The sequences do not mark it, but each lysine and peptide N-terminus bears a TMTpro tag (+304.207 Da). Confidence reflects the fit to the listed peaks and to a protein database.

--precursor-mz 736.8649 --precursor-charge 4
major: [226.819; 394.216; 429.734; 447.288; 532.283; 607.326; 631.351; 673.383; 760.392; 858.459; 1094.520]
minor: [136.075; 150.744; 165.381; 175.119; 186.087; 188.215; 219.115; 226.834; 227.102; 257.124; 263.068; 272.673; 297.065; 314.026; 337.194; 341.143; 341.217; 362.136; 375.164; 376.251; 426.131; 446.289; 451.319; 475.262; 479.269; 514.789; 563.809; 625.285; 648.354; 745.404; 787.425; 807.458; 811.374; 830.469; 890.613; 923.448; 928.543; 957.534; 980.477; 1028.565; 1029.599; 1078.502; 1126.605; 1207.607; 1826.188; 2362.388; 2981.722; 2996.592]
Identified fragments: y(1) (175.119), y(5) (475.262), y(6) (532.283), y(7) (631.351), y(8) (760.392), y(9) (923.448), y(10) (980.477), y(11) (1094.520), y(12) (1207.607), b(1) (376.251), b(2) (447.288), b(4) (673.383), b(5) (787.425), b(6) (858.459), b(7) (957.534), b(8) (1028.565), a(6) (830.469), internal-NA (186.087), internal-PE (227.102), internal-ANA (257.124), internal-DM(+15.99) (263.068), internal-PEN (341.143), internal-DM(+15.99)V (362.136), internal-YDM(+15.99) (426.131), imm(Y) (136.075)
First choice: AAPENAVANAYDM(+15.99)VINGYEVGGGSVR
Certainty: near certain, 99%
Modified residues: oxidation on M13
Chemical formula: C120[13C]7H199N33[15N]2O43S
Calculated monoisotopic mass: 2943.4357 Da
Explained intensity: 54%
Bonds covered: 16 of 25
Order taken from the database: P3-E4, N9-V14, G22-V25

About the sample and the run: The proteins underwent trypsin digestion. Spectra were acquired on Orbitrap Fusion Lumos.